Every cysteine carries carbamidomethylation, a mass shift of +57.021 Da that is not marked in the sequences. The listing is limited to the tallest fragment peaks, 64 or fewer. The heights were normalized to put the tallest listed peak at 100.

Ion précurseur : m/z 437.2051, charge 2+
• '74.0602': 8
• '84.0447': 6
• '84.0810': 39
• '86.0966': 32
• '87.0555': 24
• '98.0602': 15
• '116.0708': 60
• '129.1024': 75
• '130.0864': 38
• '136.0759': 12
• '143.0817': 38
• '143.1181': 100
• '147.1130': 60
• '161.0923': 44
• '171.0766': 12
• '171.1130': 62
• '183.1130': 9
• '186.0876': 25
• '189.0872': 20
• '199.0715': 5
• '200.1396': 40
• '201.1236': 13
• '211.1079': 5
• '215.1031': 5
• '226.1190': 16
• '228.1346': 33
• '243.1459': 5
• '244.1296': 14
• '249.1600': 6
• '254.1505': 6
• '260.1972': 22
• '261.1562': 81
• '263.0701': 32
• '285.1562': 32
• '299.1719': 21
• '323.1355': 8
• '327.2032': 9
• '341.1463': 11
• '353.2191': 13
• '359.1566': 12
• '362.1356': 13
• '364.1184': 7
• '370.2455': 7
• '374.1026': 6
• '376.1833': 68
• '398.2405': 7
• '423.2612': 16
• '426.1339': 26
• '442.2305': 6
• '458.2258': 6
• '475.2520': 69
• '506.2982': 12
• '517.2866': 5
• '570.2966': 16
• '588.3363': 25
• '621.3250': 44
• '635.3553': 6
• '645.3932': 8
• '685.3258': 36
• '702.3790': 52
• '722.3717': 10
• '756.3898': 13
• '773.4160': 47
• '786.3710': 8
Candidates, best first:
  STDM[+15.9949]YIK [99%]
PTMs: oxidation on M4
Theoretical neutral mass: 872.3950 Da
Error: +0.8 ppm
Intensity explained: 34%
Neutral mass: 872.396 Da
Residues the ladder does not order: none
Peak labels: 147.1130 -> y1, 260.1972 -> y2, 423.2612 -> y3, 570.2966 -> y4, 685.3258 -> y5, 786.3710 -> y6, 189.0872 -> b2, 129.1024 -> y1-H2O, 130.0864 -> y1-NH3, 506.2982 -> y4-CH4SO, 621.3250 -> y5-CH4SO, 722.3717 -> y6-CH4SO, 171.0766 -> b2-H2O, 161.0923 -> a2, 364.1184 -> TDM[+15.9949] internal, 426.1339 -> DM[+15.9949]Y internal, 74.0602 -> imm(T), 84.0810 -> imm(K-NH3), 86.0966 -> imm(L/I), 136.0759 -> imm(Y)

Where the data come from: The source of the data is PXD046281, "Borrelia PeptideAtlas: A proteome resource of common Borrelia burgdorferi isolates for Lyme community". Source organism: Borreliella burgdorferi. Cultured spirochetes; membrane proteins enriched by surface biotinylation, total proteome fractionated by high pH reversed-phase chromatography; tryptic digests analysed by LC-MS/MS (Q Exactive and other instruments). Sample conditions: run type: fraction series; strain: B31-5A4; extract: total proteome, high pH reversed-phase fractionation; fraction: fraction 8.